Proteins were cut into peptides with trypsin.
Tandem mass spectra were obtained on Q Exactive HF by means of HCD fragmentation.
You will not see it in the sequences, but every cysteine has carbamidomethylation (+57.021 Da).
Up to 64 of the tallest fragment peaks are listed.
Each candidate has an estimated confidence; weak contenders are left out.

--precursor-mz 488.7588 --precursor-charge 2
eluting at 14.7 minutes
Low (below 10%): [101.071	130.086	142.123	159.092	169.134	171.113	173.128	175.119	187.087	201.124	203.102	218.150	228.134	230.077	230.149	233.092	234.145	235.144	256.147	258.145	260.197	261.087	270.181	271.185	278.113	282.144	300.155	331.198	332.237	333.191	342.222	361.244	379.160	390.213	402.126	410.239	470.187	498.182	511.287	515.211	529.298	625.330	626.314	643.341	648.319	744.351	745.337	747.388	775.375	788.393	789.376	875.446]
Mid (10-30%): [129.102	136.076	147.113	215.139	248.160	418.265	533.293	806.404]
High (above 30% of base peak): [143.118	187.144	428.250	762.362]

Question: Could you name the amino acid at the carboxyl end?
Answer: K (lysine).

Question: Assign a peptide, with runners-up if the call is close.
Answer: AVYNTPPSK, confident

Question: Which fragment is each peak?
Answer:
ion	m/z
y1 +K	147.113
y2 +S	234.145
y3 +P	331.198
y4 +P	428.250
y5 +T	529.298
y6 +N	643.341
y7 +Y	806.404
b2 +AV	171.113
y1-H2O	129.102
y1-NH3	130.086
y4-H2O	410.239
y5-H2O	511.287
y5-H2O 2+	256.147
y6-H2O	625.330
y6-NH3	626.314
y7-H2O	788.393
y7-NH3	789.376
a2	143.118
int. PPS	282.144
int. YNT	379.160
imm Y	136.076